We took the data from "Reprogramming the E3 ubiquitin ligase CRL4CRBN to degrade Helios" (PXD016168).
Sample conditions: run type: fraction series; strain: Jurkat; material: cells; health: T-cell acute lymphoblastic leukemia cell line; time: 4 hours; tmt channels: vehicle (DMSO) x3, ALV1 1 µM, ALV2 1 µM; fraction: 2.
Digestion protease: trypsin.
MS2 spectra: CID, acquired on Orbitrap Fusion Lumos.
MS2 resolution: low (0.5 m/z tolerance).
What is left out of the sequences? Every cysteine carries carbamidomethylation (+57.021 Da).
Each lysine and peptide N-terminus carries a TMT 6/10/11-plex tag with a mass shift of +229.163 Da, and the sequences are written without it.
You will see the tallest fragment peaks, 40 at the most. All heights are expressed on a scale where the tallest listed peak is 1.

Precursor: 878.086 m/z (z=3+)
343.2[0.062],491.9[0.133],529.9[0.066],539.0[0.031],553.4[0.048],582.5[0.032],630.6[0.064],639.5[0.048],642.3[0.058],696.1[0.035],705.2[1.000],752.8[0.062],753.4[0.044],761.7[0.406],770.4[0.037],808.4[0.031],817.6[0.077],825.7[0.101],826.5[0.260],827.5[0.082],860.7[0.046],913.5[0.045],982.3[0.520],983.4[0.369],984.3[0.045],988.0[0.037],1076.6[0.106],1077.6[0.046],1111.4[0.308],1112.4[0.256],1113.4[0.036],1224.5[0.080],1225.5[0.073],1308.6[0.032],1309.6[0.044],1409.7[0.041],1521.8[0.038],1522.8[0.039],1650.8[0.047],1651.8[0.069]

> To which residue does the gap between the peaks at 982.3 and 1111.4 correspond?
The gap comes to 129.1. The residue that fits is glutamate (E), residue mass 129.0.

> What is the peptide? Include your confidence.
LPLSSVSYSNMIEPDQCFCR
Certainty: 99%
Alternatives: none

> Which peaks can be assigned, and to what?
  343.2 b1
  491.9 y7^2
  553.4 b3
  639.5 b10^2
  642.3 y4
  705.2 b11^2
  761.7 b12^2
  770.4 y5
  825.7 b13^2
  826.5 b6
  827.5 b6 iso1
  913.5 b7
  982.3 y7
  983.4 y7 iso1
  1076.6 b8
  1077.6 b8 iso1
  1111.4 y8
  1112.4 y8 iso1
  1224.5 y9
  1225.5 y9 iso1
  1521.8 b12
  1522.8 b12 iso1
  1650.8 b13

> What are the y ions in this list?
y4, y5, y7, y8 and y9.

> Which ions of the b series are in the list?
b1, b3, b6, b7, b8, b10, b11, b12 and b13.

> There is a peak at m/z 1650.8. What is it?
Peak m/z 1650.8 -> b13: the first 13 residues (LPLSSVSYSNMIE), charge 1+.

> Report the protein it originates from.
Zinc finger C3H1 domain-containing protein (ZFC3H1, O60293), residues 1168 to 1187.